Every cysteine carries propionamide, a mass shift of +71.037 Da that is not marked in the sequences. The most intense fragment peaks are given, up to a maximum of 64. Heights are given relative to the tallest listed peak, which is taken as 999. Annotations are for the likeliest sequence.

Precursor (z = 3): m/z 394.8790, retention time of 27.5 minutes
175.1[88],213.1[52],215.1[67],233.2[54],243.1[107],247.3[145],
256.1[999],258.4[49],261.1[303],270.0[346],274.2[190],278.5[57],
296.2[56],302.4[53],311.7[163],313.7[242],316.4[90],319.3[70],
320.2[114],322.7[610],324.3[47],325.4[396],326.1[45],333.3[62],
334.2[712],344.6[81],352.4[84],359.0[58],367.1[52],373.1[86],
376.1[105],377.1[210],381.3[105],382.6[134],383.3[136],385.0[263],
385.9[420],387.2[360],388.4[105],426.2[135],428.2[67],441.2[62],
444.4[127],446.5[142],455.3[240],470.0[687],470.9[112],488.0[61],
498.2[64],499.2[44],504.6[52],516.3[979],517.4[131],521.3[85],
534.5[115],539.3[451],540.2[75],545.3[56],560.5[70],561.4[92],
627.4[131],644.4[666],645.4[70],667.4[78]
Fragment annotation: 175.1 y1, 274.2 y2, 387.2 y3, 516.3 y4, 644.4 y5, 322.7 y5 2+, 426.2 b4, 539.3 b5, 270.0 b5 2+, 667.4 b6, 334.2 b6 2+, 455.3 b8 2+, 256.1 y2-H2O, 627.4 y5-NH3, 261.1 b5-H2O 2+, 517.4 y4 13C, 540.2 b5 13C, 645.4 y5 13C
What it could be: {"SHNSLQELVR": "confident, 99%"}
Bond coverage: 6 of 9 | Observed mass: 1181.615 Da | Order not shown by the fragments: S1-S4

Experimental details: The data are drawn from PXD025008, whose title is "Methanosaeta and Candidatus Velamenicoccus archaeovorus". Experimental condition: run type: fraction series; organism: Methanosaeta and Candidatus Velamenicoccus archaeovorus (enrichment culture); material: cells; medium: methanogenic medium with limonene as carbon source; extract: 10 000 S pellet (10kS cells); fraction: gel slice 04. The protease here was trypsin. Note that the data were acquired on LTQ Orbitrap Velos with CID fragmentation. Fragment tolerance: 0.5 m/z.